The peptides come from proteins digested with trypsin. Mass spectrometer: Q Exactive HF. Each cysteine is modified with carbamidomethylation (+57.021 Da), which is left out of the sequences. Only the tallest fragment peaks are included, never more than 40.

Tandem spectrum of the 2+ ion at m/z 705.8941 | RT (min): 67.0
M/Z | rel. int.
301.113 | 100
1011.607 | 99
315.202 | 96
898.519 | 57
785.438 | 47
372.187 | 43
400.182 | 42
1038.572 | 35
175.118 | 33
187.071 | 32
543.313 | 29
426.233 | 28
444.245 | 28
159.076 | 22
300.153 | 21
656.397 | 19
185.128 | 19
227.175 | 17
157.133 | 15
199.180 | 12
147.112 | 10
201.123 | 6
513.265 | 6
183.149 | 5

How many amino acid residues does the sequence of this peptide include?
The peptide is 14 residues long.

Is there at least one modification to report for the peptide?
The answer is no.

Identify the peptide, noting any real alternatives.
DAGGVLLELVEPAK (secure, 99%)

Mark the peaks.
147.112: y1
159.076: a2
187.071: b2
199.180: internal-LL-CO
201.123: y2-NH3
227.175: internal-LL
301.113: b4
315.202: y3
372.187: a5
400.182: b5
426.233: y4-H2O
444.245: y4
513.265: b6
543.313: y5
656.397: y6
785.438: y7
898.519: y8
1011.607: y9